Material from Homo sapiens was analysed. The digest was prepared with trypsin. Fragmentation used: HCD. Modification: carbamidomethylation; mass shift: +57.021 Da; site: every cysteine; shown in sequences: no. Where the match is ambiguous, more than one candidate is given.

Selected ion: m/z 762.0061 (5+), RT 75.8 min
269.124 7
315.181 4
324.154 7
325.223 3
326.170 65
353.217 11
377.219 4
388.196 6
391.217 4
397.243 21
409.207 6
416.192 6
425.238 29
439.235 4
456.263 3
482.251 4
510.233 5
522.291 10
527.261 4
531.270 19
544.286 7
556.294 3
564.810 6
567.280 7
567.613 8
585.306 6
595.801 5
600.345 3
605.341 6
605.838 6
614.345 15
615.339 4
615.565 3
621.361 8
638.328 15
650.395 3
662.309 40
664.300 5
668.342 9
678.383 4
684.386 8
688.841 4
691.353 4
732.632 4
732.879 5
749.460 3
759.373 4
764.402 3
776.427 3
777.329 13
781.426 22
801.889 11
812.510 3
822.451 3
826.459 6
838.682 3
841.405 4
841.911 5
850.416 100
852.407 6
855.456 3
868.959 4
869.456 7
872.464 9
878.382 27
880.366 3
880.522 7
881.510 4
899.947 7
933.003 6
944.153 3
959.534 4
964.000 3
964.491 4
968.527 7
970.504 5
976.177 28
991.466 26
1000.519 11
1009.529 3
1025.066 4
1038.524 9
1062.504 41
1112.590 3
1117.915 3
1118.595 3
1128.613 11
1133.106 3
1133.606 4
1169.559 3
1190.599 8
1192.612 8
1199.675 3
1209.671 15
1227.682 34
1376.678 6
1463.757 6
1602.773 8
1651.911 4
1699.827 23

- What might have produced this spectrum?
  MKPVPDLVPGNFKSQLQKVPPEWKALTDMPQMR
How sure: almost certain, 99%

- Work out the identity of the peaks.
  internal PGN (269.124) | internal WK (315.181) | internal PPE (324.154) | internal KPV (325.223) | internal PDL (326.170) | b7++ (391.217) | internal PVPD (409.207) | internal PGNF (416.192) | internal VPDL (425.238) | b4-NH3 (439.235) | b4 (456.263) | internal PPEW (510.233) | internal PVPDL (522.291) | y4 (531.270) | internal PGNFK (544.286) | y14+++ (567.280) | y14+++ isotope (567.613) | y10++ (595.801) | internal PVPDLV (621.361) | internal PPEWK (638.328) | y5 (662.309) | b6 (668.342) | y11++ (688.841) | b7-NH3 (764.402) | y6 (777.329) | b7 (781.426) | y13++ (801.889) | y14-H2O++ (841.405) | y14-NH3++ (841.911) | y14++ (850.416) | y7 (878.382) | y15++ (899.947) | b9-H2O (959.534) | y16++ (964.000) | y25+++ (976.177) | y8 (991.466) | y9 (1062.504) | y10 (1190.599) | y11 (1376.678) | y25++ (1463.757) | y13 (1602.773) | y14 (1699.827)

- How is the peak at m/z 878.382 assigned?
  m/z 878.382: y7, the last 7 residues (TDMPQMR), charge 1+.

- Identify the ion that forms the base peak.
  m/z 850.416 is labelled y14++, which refers to the last 14 residues (PPEWKALTDMPQMR), charge 2+.